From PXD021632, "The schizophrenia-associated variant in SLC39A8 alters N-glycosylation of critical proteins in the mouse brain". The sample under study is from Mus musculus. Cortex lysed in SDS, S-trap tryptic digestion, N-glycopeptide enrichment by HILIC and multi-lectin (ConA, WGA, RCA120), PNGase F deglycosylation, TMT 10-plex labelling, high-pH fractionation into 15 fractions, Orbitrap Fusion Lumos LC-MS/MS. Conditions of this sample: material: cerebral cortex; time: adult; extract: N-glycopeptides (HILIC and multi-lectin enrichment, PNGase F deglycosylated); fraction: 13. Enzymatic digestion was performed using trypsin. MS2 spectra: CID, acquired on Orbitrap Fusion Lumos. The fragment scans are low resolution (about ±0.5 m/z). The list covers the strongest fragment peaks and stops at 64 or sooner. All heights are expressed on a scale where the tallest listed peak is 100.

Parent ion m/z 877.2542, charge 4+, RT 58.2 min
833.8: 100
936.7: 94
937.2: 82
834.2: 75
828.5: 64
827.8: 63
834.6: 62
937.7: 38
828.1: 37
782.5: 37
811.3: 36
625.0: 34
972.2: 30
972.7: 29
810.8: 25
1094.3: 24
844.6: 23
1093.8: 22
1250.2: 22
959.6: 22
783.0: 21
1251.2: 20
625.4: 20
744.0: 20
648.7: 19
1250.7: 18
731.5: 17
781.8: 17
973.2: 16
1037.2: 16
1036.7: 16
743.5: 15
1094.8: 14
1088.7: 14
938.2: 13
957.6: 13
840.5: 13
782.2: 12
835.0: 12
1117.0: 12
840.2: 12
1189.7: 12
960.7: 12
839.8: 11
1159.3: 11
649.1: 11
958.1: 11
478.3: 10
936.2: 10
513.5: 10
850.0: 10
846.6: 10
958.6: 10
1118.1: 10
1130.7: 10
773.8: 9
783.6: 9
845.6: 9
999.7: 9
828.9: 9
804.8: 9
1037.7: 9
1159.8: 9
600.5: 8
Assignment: (tmt)-AVISMLN(deam)ETMNEAPEETK(tmt)IVIK(tmt)K(tmt)
Estimated confidence: very likely, 90%
Chemical formula: C144[13C]16H273N31[15N]4O46S2; Calculated monoisotopic mass: 3504.9959 Da; Backbone bonds with an ion: 12 of 22; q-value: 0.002; Measured neutral mass: 3504.988 Da
Identified fragments:
513.5 b3
600.5 b4
731.5 b5
782.5 b12(2+)
828.5 y3-18
844.6 b6
845.6 b6+i
846.6 y3
936.7 y10(2+)
959.6 b7
960.7 b7+i
972.2 y11(2+)
1036.7 y12(2+)
1088.7 b8
1093.8 y13(2+)
1159.3 y14(2+)
1189.7 b9